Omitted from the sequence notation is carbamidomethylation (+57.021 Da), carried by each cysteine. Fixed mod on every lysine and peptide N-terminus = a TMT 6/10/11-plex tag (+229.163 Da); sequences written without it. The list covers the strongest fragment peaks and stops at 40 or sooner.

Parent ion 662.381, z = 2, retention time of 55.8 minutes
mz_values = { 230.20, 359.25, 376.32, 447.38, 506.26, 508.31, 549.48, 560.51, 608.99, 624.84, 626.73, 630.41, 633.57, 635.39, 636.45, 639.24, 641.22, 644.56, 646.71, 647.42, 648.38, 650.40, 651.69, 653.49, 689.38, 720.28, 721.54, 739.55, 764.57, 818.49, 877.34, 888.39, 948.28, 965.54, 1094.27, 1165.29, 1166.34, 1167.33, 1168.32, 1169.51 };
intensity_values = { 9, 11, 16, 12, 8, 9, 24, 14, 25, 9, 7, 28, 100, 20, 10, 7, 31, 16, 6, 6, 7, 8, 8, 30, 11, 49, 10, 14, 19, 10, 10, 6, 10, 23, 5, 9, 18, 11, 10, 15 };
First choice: EFEELAK
How sure: 99%
Modifications: only the fixed ones
Matched intensity: 27%
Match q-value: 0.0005
Protein: G-protein coupled receptor-associated sorting protein 2 (GPRASP2, Q96D09)
Residues: 814-820
Precursor neutral mass: 1322.747 Da
Identified fragments: b1 359.25, y1 376.32, y2 447.38, b2 506.26, y3 560.51, b3 635.39, b3 isotope 636.45, parent-H2O 2+ 653.49, y4 689.38, y5 818.49, b5 877.34, y6 965.54

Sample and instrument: The sample was obtained from Homo sapiens. Recorded for this sample: run type: fraction series; material: hiPSC-derived pancreatic endocrine cells and adult pancreatic islets (mixed in TMT pool); extract: basic pH reversed-phase peptide fraction. Enzyme: trypsin. MS2 spectra: CID, acquired on Orbitrap Fusion. Fragment tolerance: 0.5 m/z.